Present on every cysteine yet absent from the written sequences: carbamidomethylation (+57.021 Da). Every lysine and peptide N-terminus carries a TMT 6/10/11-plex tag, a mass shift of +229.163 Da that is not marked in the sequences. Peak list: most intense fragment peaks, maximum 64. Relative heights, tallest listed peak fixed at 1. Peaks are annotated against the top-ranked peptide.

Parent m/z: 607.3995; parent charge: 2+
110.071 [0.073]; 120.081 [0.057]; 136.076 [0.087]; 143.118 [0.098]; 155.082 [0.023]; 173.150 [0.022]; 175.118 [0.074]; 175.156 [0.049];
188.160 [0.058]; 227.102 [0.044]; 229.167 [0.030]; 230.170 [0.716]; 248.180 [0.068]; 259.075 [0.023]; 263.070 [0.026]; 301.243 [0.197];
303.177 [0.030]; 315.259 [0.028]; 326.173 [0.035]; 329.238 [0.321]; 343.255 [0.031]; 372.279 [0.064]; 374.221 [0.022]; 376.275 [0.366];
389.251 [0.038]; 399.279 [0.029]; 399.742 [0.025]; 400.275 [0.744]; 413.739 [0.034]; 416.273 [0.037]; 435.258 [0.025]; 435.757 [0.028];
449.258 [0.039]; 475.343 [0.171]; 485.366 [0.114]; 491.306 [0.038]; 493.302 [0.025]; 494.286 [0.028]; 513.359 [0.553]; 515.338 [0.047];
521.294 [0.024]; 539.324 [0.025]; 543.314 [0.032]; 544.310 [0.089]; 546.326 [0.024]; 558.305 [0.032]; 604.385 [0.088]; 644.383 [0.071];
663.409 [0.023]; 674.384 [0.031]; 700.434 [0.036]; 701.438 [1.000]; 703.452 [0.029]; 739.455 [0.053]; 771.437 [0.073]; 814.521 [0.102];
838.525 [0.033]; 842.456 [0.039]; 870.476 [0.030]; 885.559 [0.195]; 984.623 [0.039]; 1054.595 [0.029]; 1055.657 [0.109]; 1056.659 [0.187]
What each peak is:
227.102,int(PE)
230.170,cleaved tag
301.243,a1
326.173,int(PEV)
329.238,b1
372.279,a2
376.275,y1
400.275,b2
475.343,y2
485.366,a3
513.359,b3
604.385,y3
701.438,y4
739.455,b5
814.521,y5
838.525,b6
885.559,y6
Candidate: VAIPEVK (prob. 0.99)
PTMs: only the fixed ones
Formula: C51[13C]8H102N10[15N]2O14
Theoretical neutral mass: 1212.7848 Da
Mass error: -0.3 ppm
Explained intensity: 69%
Backbone bonds with an ion: 6 of 6
Species: Gallus gallus
Stretches of unproven order: none
Apparently also in the isolation window: VSVEM[+15.9949]DAAPGIDLTR (3+), giving y1 175.118, y3 389.251, b3 515.338, b4 644.383, y6 674.384, y7 771.437

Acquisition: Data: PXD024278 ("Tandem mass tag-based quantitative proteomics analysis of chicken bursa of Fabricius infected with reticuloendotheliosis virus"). The material is from Gallus gallus. Sample conditions: strain: specific-pathogen-free chicken; material: bursa of Fabricius; fraction: 5. Proteins were subjected to digestion with trypsin. How were the spectra acquired? On Q Exactive Plus, using HCD.